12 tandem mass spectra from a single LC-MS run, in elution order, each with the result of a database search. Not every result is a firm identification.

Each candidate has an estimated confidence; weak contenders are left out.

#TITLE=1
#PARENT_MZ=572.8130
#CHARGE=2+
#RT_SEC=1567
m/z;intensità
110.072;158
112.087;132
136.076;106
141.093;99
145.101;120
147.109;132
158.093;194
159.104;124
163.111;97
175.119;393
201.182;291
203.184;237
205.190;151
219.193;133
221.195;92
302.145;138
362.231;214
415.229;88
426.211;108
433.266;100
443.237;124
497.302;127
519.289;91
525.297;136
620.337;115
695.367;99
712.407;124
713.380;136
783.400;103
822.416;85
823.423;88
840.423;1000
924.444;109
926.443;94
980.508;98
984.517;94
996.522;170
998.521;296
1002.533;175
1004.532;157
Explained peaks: y1 = 175.12, y5 = 519.29, y6 = 620.34, y7 = 783.40, b1 = 362.23, b2 = 525.30, b4 = 713.38, y1-NH3 = 158.09, y3-NH3 = 302.15, y4-NH3 = 415.23, b4-H2O = 695.37, a2 = 497.30, R-NH3 immonium = 112.09, Y immonium = 136.08
Proposed peptides:
1) [+304.2054]-GYTSLGSR, confident, 99%
PTMs: an iTRAQ 8-plex tag on the N-terminus
Stretches of unproven order: L5-S7

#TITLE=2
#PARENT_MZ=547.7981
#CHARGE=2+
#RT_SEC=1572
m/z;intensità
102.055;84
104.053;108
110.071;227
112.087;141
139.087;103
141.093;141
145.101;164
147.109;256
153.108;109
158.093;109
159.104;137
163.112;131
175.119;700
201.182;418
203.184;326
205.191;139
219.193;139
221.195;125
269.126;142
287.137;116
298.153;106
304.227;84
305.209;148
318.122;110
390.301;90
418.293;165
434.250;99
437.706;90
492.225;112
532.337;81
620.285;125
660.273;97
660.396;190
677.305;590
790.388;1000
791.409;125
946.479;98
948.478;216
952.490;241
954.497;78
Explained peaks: y1 = 175.12, y4 = 492.23, y6 = 620.29, y7 = 677.31, b1 = 418.29, b3 = 532.34, b5 = 660.40, y1-NH3 = 158.09, y2-NH3 = 287.14, y7-NH3 = 660.27, a1 = 390.30, E immonium = 102.06, M immonium = 104.05, R-NH3 immonium = 112.09
Proposed peptides:
1) [+304.2054]-IGGAGMER, confident, 99%
PTMs: an iTRAQ 8-plex tag on the N-terminus
Stretches of unproven order: M6-E7

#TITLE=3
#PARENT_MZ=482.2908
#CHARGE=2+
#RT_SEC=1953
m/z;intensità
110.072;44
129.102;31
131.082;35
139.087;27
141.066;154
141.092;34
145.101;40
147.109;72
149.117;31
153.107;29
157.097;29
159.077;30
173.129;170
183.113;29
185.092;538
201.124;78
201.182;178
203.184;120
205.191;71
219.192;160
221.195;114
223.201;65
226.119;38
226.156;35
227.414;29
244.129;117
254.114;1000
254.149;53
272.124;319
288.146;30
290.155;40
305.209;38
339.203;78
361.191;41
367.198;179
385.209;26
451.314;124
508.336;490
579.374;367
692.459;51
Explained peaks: y1 = 451.31, y2 = 508.34, y3 = 579.37, y4 = 692.46, b2 = 185.09, b3 = 272.12, b4 = 385.21, b3-H2O = 254.11, b4-H2O = 367.20, a2 = 157.10, a3 = 244.13, internal-AS-CO = 131.08, internal-AS-H2O = 141.07, internal-AS = 159.08, internal-SL-CO = 173.13, internal-SL-H2O = 183.11, internal-SL = 201.12, intact tag = 305.21
Proposed peptides:
1) [+42.0106]-AASLAGK[+304.2054], confident, 99%
PTMs: acetylation on the N-terminus and an iTRAQ 8-plex tag on K7
From protein: Inosine triphosphate pyrophosphatase (ITPA, A0A8C2NZB4)
Protein's organism: Capra hircus
Stretches of unproven order: A1-A2

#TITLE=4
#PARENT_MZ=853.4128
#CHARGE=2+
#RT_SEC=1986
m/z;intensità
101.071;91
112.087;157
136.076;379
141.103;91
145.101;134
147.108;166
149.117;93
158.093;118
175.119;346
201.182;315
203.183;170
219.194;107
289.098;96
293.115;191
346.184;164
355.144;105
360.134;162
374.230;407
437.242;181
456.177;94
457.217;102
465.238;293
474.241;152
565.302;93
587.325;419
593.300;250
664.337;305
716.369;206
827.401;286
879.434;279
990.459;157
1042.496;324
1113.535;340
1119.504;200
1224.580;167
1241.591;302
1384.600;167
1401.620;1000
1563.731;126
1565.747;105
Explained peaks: y1 = 175.12, y3 = 346.18, y4 = 474.24, y5 = 587.33, y6 = 716.37, y7 = 879.43, y8 = 1042.50, y9 = 1113.54, y10 = 1241.59, b1 = 465.24, b2 = 593.30, b3 = 664.34, b4 = 827.40, b5 = 990.46, b6 = 1119.50, y1-NH3 = 158.09, y4-NH3 = 457.22, a2 = 565.30, internal-YE = 293.12, internal-YYE = 456.18, Q immonium = 101.07, R-NH3 immonium = 112.09, Y immonium = 136.08
Proposed peptides:
1) [+304.2054]-C[+57.0215]QAYYELQGNR, confident, 99%
PTMs: an iTRAQ 8-plex tag on the N-terminus and carbamidomethylation on C1
Stretches of unproven order: G9-N10

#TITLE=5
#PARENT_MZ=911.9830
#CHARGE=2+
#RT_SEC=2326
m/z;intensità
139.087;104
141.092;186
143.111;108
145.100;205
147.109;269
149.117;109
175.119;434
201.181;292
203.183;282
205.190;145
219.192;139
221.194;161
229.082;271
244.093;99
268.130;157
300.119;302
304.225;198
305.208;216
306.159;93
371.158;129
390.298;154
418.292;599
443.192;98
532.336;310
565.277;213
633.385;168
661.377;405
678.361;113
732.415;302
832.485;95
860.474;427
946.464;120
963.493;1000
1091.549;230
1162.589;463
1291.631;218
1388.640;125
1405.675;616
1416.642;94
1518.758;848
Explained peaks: y1 = 175.12, y2 = 306.16, y5 = 565.28, y6 = 678.36, y9 = 963.49, y10 = 1091.55, y11 = 1162.59, y12 = 1291.63, y13 = 1405.68, b2 = 532.34, b3 = 661.38, b4 = 732.42, b5 = 860.47, y9-NH3 = 946.46, y13-NH3 = 1388.64, a1 = 390.30, a3 = 633.39, a5 = 832.49, internal-NE = 244.09
Proposed peptides:
1) [+304.2054]-LNEAQPSTIATSMR, confident, 99%
PTMs: an iTRAQ 8-plex tag on the N-terminus
From protein: Eukaryotic translation initiation factor 6 (EIF6, A0A452E7Q2)
Protein's organism: Capra hircus
Stretches of unproven order: P6-T8, A10-S12

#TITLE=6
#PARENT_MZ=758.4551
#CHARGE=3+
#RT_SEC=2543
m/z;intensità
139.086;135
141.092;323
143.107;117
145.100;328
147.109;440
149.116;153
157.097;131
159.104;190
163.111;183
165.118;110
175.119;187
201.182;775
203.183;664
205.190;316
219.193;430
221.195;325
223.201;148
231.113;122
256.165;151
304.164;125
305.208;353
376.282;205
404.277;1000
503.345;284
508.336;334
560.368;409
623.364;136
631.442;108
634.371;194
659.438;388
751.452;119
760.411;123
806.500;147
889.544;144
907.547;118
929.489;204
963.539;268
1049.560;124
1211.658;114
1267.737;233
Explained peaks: y2 = 508.34, y3 = 623.36, y6 = 1267.74, y6^2+ = 634.37, b1 = 404.28, b2 = 503.35, b3 = 560.37, b4 = 659.44, b5 = 806.50, b6 = 907.55, b6-H2O = 889.54, a1 = 376.28, a4 = 631.44, internal-VGV = 256.17, internal-GVF = 304.16, internal-PDK[+304.2054]D = 760.41, intact tag = 305.21
Proposed peptides:
1) [+304.2054]-VVGVFTVPDK[+304.2054]DGK[+304.2054], confident, 99%
PTMs: an iTRAQ 8-plex tag on the N-terminus, an iTRAQ 8-plex tag on K10 and an iTRAQ 8-plex tag on K13
Stretches of unproven order: P8-K10, G12-K13

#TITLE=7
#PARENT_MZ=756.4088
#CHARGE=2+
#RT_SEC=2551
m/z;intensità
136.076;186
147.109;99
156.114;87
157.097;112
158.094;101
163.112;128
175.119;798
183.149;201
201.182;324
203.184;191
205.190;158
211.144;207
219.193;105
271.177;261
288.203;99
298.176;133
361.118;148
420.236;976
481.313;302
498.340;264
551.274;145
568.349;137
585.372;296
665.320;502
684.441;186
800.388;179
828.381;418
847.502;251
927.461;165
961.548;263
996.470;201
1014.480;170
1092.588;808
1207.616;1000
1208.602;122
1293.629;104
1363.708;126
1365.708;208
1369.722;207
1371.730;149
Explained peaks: y1 = 175.12, y2 = 288.20, y4 = 498.34, y5 = 585.37, y6 = 684.44, y7 = 847.50, y8 = 961.55, y9 = 1092.59, b1 = 420.24, b2 = 551.27, b3 = 665.32, b4 = 828.38, b5 = 927.46, b6 = 1014.48, y1-NH3 = 158.09, y2-NH3 = 271.18, y4-NH3 = 481.31, y5-NH3 = 568.35, b6-H2O = 996.47, a4 = 800.39, internal-PI-CO = 183.15, internal-PI = 211.14, internal-SPI = 298.18, Y immonium = 136.08
Proposed peptides:
1) [+304.2054]-DMNYVSPIIR, confident, 99%
PTMs: an iTRAQ 8-plex tag on the N-terminus
Stretches of unproven order: P7-I8

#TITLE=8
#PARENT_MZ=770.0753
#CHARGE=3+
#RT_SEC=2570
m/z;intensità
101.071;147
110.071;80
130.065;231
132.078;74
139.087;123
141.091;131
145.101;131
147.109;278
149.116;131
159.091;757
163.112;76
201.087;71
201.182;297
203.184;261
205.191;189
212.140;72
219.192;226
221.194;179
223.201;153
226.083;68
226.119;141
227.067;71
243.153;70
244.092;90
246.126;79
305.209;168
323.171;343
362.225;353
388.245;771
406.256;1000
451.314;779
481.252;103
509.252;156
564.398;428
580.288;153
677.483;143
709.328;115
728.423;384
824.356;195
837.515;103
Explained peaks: y1 = 451.31, y2 = 564.40, y3 = 677.48, y4 = 837.52, b1 = 406.26, b4 = 728.42, internal-PPQ = 323.17, internal-PPQWA = 580.29, internal-PPQWAE = 709.33, Q immonium = 101.07, W immonium = 159.09, intact tag = 305.21
Proposed peptides:
1) [+304.2054]-TPPQWAEDQNC[+57.0215]LLK[+304.2054], probable, 90%
PTMs: an iTRAQ 8-plex tag on the N-terminus, carbamidomethylation on C11 and an iTRAQ 8-plex tag on K14
From protein: E3 SUMO-protein ligase RanBP2 (RANBP2, A0A452EEB3)
Protein's organism: Capra hircus
Stretches of unproven order: P2-Q4, W5-N10

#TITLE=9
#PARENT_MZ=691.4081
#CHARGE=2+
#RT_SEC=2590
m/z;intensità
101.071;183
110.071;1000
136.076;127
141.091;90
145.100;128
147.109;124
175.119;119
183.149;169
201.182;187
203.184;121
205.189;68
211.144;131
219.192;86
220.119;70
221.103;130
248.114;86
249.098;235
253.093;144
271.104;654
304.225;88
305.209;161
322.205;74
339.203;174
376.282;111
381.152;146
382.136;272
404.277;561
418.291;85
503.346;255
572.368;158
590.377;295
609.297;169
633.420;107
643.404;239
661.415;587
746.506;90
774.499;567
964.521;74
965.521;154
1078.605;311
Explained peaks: y1 = 175.12, y8 = 964.52, b1 = 418.29, Q immonium = 101.07, Y immonium = 136.08
Proposed peptides:
1) [+304.2054]-LSVYQQIAR, probable, 90%
PTMs: an iTRAQ 8-plex tag on the N-terminus
From protein: Protein PML (PML, A0A8C2P6G4)
Protein's organism: Capra hircus
Stretches of unproven order: S2-A8

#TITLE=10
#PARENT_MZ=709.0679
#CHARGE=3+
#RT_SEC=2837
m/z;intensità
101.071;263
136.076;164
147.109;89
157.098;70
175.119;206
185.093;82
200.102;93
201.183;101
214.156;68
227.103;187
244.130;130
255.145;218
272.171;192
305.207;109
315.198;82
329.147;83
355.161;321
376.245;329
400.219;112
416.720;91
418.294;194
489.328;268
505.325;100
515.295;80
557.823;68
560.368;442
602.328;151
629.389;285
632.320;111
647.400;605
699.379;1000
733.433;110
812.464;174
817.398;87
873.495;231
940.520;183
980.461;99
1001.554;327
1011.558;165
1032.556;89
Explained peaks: y1 = 175.12, y2 = 272.17, y5 = 515.30, y6 = 602.33, y7 = 699.38, y8 = 812.46, y9 = 940.52, y10 = 1011.56, b1 = 376.25, b2 = 489.33, b3 = 560.37, b4 = 647.40, b6 = 873.50, b7 = 1001.55, y2-NH3 = 255.15, b4-H2O = 629.39, internal-GV = 157.10, internal-SP = 185.09, internal-AQ = 200.10, internal-PE = 227.10, internal-SGV = 244.13, internal-PSSG = 329.15, internal-PEQ = 355.16, Q immonium = 101.07
Proposed peptides:
1) [+304.2054]-ALASPEQLAQLPSSGVPR, confident, 99%
PTMs: an iTRAQ 8-plex tag on the N-terminus
Stretches of unproven order: P5-E6, S14-V16

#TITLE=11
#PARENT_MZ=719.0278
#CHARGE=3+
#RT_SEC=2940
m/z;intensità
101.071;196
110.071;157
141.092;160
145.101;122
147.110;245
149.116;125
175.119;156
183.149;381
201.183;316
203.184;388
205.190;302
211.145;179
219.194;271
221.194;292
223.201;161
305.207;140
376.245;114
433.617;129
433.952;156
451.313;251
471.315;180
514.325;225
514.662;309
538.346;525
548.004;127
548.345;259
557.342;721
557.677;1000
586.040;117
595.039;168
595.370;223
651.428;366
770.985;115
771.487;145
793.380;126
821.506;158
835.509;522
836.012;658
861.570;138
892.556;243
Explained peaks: y1 = 175.12, b1 = 376.25, b5 = 793.38, Q immonium = 101.07, H immonium = 110.07
Proposed peptides:
1) [+304.2054]-AAAC[+57.0215]DC[+57.0215]LLQEHFFLR, possible, 60%

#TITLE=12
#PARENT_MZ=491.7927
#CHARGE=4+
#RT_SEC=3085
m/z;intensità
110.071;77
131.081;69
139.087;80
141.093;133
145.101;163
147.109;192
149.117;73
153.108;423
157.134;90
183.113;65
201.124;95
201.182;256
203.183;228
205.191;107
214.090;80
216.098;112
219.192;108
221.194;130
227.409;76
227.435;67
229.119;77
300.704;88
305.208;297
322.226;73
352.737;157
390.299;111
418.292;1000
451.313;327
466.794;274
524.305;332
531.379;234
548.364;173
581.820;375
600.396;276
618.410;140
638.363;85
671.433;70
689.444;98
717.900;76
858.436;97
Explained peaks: y1 = 451.31, y2 = 548.36, y3^2+ = 352.74, y5^2+ = 466.79, y6^2+ = 524.31, y7^2+ = 581.82, y8^2+ = 638.36, b1 = 418.29, b2 = 531.38, b3 = 618.41, b4 = 689.44, b3-H2O = 600.40, b4-H2O = 671.43, a1 = 390.30, internal-LS-H2O = 183.11, internal-LS = 201.12, internal-ID = 229.12, intact tag = 305.21
Proposed peptides:
1) [+304.2054]-LLSAIDDIDRPK[+304.2054], confident, 99%
PTMs: an iTRAQ 8-plex tag on the N-terminus and an iTRAQ 8-plex tag on K12
From protein: VPS50 subunit of EARP/GARPII complex (VPS50, A0A452EEJ7)
Protein's organism: Capra hircus
Stretches of unproven order: I8-D9

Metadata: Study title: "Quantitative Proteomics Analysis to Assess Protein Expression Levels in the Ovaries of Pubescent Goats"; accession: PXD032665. The sample originates from Capra hircus. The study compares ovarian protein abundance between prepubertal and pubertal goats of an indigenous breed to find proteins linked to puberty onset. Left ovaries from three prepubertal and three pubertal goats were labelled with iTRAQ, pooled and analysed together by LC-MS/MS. Sample conditions: strain: Anhui white goat; material: ovary; itraq mix: prepubertal and pubertal ovaries. Digestion: trypsin. Tandem mass spectra were obtained on Q Exactive HF.